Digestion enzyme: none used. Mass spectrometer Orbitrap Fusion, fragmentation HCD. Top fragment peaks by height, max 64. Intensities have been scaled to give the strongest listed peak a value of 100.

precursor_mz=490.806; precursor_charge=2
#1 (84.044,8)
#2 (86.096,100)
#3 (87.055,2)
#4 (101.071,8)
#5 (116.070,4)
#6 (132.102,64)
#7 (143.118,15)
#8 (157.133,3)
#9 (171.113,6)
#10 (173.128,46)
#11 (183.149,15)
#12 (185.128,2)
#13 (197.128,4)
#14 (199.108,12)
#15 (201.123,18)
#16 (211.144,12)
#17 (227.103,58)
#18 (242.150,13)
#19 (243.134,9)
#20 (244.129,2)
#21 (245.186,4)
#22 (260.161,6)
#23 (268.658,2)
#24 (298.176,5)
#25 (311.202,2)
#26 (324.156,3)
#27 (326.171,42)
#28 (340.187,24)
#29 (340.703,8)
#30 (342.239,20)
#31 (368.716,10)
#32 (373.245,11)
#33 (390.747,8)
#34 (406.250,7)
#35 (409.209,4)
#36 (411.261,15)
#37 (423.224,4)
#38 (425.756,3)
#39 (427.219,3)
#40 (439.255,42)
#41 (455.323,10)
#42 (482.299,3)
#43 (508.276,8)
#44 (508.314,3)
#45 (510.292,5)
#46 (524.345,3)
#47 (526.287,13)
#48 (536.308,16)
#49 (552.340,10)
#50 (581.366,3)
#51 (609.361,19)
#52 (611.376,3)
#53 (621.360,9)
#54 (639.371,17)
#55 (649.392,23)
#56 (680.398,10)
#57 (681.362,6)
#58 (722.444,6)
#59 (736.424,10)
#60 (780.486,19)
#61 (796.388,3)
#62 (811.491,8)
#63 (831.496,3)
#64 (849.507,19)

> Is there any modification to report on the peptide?
No, none to report.

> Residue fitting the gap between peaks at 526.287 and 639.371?
Observed 113.084, residue mass 113.084, matched to leucine or isoleucine (L/I).

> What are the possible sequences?
- SLPEVLPIL, probability 0.99

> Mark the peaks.
* 84.044 = Imm-E-H2O
* 86.096 = Imm-L/I
* 132.102 = y1
* 173.128 = a2
* 183.149 = LP-CO internal
* 199.108 = PE-CO internal
* 201.123 = b2
* 211.144 = LP internal
* 227.103 = PE internal
* 245.186 = y2
* 298.176 = b3
* 326.171 = PEV internal
* 340.187 = LPE internal
* 342.239 = y3
* 409.209 = b4-H2O
* 427.219 = b4
* 439.255 = LPEV internal
* 455.323 = y4
* 508.276 = b5-H2O
* 526.287 = b5
* 536.308 = PEVLP internal
* 611.376 = a6
* 621.360 = b6-H2O
* 639.371 = b6
* 649.392 = PEVLPI internal
* 736.424 = b7
* 780.486 = y7
* 831.496 = b8-H2O
* 849.507 = b8
Likely also present: GLPELVIQL [z=2] - b2 171.113, y2 260.161, y3 373.245, b5 510.292, b6 609.361, b7 722.444, y7 811.491